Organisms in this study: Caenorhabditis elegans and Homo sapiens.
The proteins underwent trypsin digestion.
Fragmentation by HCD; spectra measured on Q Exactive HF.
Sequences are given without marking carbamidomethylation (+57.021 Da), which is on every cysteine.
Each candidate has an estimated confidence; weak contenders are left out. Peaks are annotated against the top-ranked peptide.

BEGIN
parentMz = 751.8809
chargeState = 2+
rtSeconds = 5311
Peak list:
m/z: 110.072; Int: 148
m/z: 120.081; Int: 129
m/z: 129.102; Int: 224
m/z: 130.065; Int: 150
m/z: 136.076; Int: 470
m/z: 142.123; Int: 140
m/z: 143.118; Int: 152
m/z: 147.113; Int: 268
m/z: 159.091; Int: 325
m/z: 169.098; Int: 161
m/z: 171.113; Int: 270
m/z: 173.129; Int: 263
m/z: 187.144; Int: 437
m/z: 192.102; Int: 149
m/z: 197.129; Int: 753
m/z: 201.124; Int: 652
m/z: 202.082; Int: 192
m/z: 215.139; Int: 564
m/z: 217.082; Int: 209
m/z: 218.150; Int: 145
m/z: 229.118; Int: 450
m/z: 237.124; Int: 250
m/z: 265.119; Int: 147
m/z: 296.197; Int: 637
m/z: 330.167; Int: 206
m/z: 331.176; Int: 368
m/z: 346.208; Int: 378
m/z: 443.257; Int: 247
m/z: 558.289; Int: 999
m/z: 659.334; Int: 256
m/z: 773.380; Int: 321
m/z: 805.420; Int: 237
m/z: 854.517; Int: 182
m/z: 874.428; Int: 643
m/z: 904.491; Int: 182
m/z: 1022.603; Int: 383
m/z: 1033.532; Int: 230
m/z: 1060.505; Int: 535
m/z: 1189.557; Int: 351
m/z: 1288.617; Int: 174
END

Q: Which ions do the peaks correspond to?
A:
ion	m/z
y1+	147.11
y2+	218.15
y4+	346.21
y6+	558.29
y7+	659.33
y8+	773.38
y9+	874.43
y10+	1060.51
y11+	1189.56
y12+	1288.62
b2+	215.14
y1-H2O+	129.10
y2-NH3+	201.12
b2-H2O+	197.13
b3-H2O+	296.20
a2+	187.14
int VE	229.12
int TVE	330.17
immonium W	159.09

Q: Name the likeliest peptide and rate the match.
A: ITVEWTNTPDGAAK (99%)

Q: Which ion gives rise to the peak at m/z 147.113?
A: The peak at m/z 147.113 is y1+: the last residue (K), charge 1+.